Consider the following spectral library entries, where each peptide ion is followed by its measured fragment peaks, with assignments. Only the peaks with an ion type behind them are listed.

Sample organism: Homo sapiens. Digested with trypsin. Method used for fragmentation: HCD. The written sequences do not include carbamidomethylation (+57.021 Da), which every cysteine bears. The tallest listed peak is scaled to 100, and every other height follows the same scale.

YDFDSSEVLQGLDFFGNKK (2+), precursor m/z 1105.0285
171.113: 10 (GL internal)
251.103: 21 (a(2))
263.104: 10 (DF internal)
279.097: 36 (b(2))
403.184: 13 (SSEV internal)
446.272: 38 (y(4))
541.196: 12 (b(4))
593.349: 21 (y(5))
740.414: 65 (y(6))
855.431: 21 (y(7))
1025.546: 86 (y(9))
1136.574: 47 (y(10)-NH3)
1153.619: 21 (y(10))
1266.693: 100 (y(11))
1365.757: 23 (y(12))
Estimated probability: 99%

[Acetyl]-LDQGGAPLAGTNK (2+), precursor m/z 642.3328
128.107: 100 (a(1))
129.102: 25 (y(1)-H2O)
130.086: 5 (y(1)-NH3)
147.113: 11 (y(1))
158.092: 4 (QG-CO internal)
183.149: 11 (PL-CO internal)
186.087: 6 (QG internal)
211.144: 8 (PL internal)
226.118: 8 (GAP internal)
243.109: 7 (QGG internal)
243.134: 17 (a(2))
244.093: 6 (DQ internal)
244.129: 6 (y(2)-NH3)
253.118: 22 (b(2)-H2O)
261.156: 13 (y(2))
271.129: 31 (b(2))
282.181: 10 (APL internal)
314.145: 5 (QGGA internal)
339.202: 7 (GAPL internal)
350.703: 8 (y(7)++)
362.203: 12 (y(3))
399.187: 9 (b(3))
401.214: 7 (y(4)-H2O)
419.224: 35 (y(4))
438.197: 4 (b(4)-H2O)
440.250: 6 (PLAGT internal)
472.251: 5 (y(5)-H2O)
490.261: 43 (y(5))
495.220: 5 (b(5)-H2O)
498.266: 10 (y(11)-H2O++)
513.229: 7 (b(5))
554.294: 5 (PLAGTN internal)
603.345: 10 (y(6))
682.385: 13 (y(7)-H2O)
683.373: 11 (y(7)-NH3)
700.398: 94 (y(7))
771.436: 10 (y(8))
828.456: 14 (y(9))
867.473: 5 (y(10)-H2O)
885.478: 40 (y(10))
995.525: 5 (y(11)-H2O)
996.510: 21 (y(11)-NH3)
1013.534: 9 (y(11))
1128.560: 8 (y(12))
Estimated probability: 99%